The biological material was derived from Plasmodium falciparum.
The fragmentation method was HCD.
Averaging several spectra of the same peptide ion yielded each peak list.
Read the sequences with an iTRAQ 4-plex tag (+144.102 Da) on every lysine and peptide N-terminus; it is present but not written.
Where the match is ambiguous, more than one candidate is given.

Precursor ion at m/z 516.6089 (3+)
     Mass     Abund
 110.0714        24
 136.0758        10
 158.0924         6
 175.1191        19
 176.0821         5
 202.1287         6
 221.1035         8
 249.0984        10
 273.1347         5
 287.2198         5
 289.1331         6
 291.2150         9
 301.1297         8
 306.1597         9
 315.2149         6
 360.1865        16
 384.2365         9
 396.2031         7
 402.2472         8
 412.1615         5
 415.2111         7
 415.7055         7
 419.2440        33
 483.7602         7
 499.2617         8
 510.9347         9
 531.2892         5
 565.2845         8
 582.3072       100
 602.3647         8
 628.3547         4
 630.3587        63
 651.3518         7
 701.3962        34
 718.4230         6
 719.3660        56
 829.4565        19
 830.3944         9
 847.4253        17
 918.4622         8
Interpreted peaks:
  582.3072 y4
  630.3587 b5
  719.3660 y5
  701.3962 b6
  419.2440 y3
  110.0714 H immonium
  829.4565 b7
  175.1191 y1
  847.4253 y6
  360.1865 y5++
  136.0758 Y immonium
  384.2365 b3-H2O
  830.3944 y6-NH3
  306.1597 y2
  510.9347 parent-NH3+++
  301.1297 int HY
  918.4622 y7
  402.2472 b3
  499.2617 b4-H2O
  602.3647 a5
  483.7602 b8++
  415.7055 y6-NH3++
  315.2149 b2
  202.1287 b1
  289.1331 y2-NH3
  158.0924 y1-NH3
  273.1347 int HY-CO
  287.2198 a2
Proposed peptide: GISDLAQHYLMR
Confidence: 99%
Modifications: only the fixed ones; Monoisotopic mass: 1546.8048 Da; Explained intensity: 86%; Backbone bonds with an ion: 10 of 11